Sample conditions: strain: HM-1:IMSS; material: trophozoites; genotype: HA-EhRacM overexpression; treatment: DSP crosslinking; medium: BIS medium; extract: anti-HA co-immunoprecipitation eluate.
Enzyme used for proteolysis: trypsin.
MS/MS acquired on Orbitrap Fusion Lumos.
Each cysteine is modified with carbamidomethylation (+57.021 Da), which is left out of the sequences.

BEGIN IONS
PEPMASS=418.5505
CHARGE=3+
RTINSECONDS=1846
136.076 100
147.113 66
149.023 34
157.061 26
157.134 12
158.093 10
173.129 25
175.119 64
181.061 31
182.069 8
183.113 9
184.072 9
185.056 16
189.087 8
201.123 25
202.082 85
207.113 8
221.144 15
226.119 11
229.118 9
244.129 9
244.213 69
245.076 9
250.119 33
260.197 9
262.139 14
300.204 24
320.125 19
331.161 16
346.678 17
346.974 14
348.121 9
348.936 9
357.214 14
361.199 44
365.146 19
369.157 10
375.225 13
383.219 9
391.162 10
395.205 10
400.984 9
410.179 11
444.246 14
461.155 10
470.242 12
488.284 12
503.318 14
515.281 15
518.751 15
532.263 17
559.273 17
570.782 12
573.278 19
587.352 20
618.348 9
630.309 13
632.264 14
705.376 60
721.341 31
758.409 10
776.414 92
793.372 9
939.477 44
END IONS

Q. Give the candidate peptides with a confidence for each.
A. ISNYASDKIDK
P(correct): 0.99

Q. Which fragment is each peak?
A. 147.113 is y1, 262.139 is y2, 375.225 is y3, 503.318 is y4, 618.348 is y5, 705.376 is y6, 776.414 is y7, 939.477 is y8, 470.242 is y8++, 570.782 is y10++, 201.123 is b2, 244.129 is y2-H2O, 357.214 is y3-H2O, 758.409 is y7-H2O, 518.751 is y9-NH3++, 183.113 is b2-H2O, 173.129 is a2, 331.161 is internal SDK, 365.146 is internal SNY, 444.246 is internal SDKI, 136.076 is immonium Y